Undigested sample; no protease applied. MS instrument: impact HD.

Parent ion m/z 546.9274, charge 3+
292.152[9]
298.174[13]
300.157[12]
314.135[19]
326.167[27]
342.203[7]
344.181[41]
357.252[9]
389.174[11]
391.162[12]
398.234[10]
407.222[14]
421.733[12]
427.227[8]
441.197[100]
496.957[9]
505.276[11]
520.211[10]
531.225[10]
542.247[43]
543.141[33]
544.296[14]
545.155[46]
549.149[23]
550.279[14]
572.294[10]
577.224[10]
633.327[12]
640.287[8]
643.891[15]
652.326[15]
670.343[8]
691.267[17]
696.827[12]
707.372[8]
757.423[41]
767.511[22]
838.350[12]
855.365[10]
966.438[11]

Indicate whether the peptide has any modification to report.
Yes, the peptide is modified: oxidation on M2.

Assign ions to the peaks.
342.203 -> y3-H2O, 391.162 -> b3, 520.211 -> b4, 572.294 -> y5, 577.224 -> b5, 640.287 -> b11^2, 691.267 -> b6, 696.827 -> b12^2, 838.350 -> b7, 966.438 -> b8

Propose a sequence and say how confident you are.
KM[Oxidation]DEGNFKTPDIDL
Match confidence: 99%

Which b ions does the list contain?
b3, b4, b5, b6, b7, b8, b11 and b12.

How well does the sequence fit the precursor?
The theoretical m/z is 546.9275, which gives an error of -0.2 ppm.